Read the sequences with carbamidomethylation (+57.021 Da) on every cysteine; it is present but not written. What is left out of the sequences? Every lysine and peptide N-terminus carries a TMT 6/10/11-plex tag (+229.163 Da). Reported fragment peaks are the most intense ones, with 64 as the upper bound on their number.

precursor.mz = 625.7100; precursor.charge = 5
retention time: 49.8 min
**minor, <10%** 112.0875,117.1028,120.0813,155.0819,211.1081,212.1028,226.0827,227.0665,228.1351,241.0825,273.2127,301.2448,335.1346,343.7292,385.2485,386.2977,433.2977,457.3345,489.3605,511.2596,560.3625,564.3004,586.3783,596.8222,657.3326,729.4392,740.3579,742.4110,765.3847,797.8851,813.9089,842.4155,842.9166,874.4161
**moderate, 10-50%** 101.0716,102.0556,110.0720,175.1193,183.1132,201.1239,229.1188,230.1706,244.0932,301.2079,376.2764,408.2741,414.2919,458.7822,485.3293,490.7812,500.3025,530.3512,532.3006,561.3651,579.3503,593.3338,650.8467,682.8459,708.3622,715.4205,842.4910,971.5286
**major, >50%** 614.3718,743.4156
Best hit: ALAEEVEVQDGPNDDGEM[Oxidation]FM[Oxidation]RPGK
Match probability: 99%
Other possibilities: nothing close
Mods: oxidation on M18 and oxidation on M20 | Formula: C126[13C]8H212N32[15N]2O47S2 | Monoisotopic mass: 3123.4895 Da | Mass error: +7.7 ppm | Intensity explained: 68% | Bond coverage: 14 of 23 | Protein's organism: Mus musculus | Measured neutral mass: 3123.514 Da | Order not fixed by the main ion series: V8-D15, G16-E17, F19-M20
What each peak is: 743.4156 b5, 614.3718 b4, 485.3293 b3, 102.0556 immonium E, 230.1706 cleaved tag, 414.2919 b2, 530.3512 y3, 376.2764 y1, 971.5286 b7, 301.2079 b1, 842.4910 b6, 715.4205 a5, 532.3006 y7-64^2, 201.1239 internal EV-28, 458.7822 y6-64^2, 490.7812 y6^2, 229.1188 internal EV, 101.0716 immonium Q, 244.0932 internal QD, 657.3326 y9^2, 211.1081 internal EV-18, 586.3783 a4, 228.1351 internal VQ, 273.2127 a1, 212.1028 internal PN, 564.3004 y7^2, 343.7292 y4^2, 386.2977 a2, 457.3345 a3, 120.0813 immonium F, 433.2977 y2, 155.0819 internal GP, 112.0875 immonium R-17

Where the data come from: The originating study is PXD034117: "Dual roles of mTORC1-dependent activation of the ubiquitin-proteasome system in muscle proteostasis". The specimen is from Mus musculus. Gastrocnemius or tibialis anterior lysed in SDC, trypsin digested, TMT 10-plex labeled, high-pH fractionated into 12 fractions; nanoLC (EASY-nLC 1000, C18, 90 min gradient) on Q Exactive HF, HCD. Enzymatic digestion was performed using trypsin. What were the spectra measured on? Q Exactive HF.